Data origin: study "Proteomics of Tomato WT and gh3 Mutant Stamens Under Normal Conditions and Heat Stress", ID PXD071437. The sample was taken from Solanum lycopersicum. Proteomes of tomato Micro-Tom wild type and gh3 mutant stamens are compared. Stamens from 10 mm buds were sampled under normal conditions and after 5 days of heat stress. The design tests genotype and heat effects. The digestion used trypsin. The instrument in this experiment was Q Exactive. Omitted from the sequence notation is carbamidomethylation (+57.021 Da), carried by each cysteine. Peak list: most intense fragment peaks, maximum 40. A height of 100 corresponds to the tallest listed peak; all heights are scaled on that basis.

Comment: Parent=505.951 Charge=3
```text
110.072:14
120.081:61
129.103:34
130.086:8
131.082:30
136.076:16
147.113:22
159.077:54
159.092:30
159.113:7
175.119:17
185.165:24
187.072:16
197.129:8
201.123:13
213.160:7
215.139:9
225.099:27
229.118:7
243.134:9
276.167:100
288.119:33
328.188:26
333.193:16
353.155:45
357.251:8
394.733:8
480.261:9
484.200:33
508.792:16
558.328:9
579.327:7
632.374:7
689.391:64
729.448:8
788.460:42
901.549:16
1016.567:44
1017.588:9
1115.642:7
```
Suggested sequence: TGEIVDIVGLKDTR 99%
Molecular formula: C65H114N18O23; Calculated monoisotopic mass: 1514.8304 Da; Backbone bonds with an ion: 10 of 13; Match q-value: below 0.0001; Precursor neutral mass: 1514.831 Da; Order not fixed by the main ion series: T1-G2, L10-D12
Labelled peaks:
175.119	y1
276.167	y2
632.374	y5
689.391	y6
788.460	y7
394.733	y7 2+
901.549	y8
1016.567	y9
508.792	y9 2+
1115.642	y10
558.328	y10 2+
159.077	b2
288.119	b3
131.082	a2
185.165	int(IV-CO)
187.072	int(GE)
201.123	int(DI-CO)
213.160	int(IV)
215.139	int(EI-CO)
229.118	int(DI)
243.134	int(EI)
328.188	int(IVD)